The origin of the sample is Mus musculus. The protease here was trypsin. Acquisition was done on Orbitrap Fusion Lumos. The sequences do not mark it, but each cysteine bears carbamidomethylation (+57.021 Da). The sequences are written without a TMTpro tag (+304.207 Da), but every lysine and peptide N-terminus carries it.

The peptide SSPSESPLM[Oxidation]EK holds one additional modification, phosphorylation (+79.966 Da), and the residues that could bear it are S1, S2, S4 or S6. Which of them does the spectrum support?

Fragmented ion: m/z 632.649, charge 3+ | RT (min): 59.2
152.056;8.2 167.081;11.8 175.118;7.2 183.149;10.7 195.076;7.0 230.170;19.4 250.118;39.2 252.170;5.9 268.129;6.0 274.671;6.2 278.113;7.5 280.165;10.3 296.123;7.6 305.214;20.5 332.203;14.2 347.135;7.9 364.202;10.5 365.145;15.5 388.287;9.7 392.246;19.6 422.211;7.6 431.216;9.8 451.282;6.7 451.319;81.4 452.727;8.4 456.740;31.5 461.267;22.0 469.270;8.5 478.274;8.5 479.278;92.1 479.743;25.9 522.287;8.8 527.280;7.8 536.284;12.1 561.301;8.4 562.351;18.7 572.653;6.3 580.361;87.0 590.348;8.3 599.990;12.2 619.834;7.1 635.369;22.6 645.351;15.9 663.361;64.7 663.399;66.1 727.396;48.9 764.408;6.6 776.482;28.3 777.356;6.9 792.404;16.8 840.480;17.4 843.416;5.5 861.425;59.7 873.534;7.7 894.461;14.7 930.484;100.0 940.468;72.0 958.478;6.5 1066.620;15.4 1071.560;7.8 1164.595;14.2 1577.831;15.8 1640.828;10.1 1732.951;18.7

Judged by b4+ at 663.361 and b5+ at 792.404, the fit is to S6 and not to S4. b2+ at 479.278, b4+ at 663.361 and b5+ at 792.404: consistent with S6, not with S2. For b1+ at 392.246, b2+ at 479.278 and b4+ at 663.361, S6 gives a match and placement on S1 gives none. Site: S6. Peptide: SSPSES[Phospho]PLM[Oxidation]EK.

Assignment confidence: confident, 99%
Ions assigned:
| m/z | ion |
|---|---|
| 305.214 | intact tag |
| 332.203 | y3-CH4SO++ |
| 364.202 | y3++ |
| 392.246 | b1+ |
| 451.282 | a2+ |
| 451.319 | y1+ |
| 461.267 | b2-H2O+ |
| 469.270 | y5++ |
| 479.278 | b2+ |
| 562.351 | y2-H2O+ |
| 580.361 | y2+ |
| 599.990 | precursor-H3PO4+++ |
| 635.369 | a4+ |
| 645.351 | b4-H2O+ |
| 663.361 | b4+ |
| 663.399 | y3-CH4SO+ |
| 727.396 | y3+ |
| 764.408 | a5+ |
| 776.482 | y4-CH4SO+ |
| 792.404 | b5+ |
| 840.480 | y4+ |
| 861.425 | b6-H3PO4+ |
| 873.534 | y5-CH4SO+ |
| 958.478 | b7-H3PO4+ |
| 1071.560 | b8-H3PO4+ |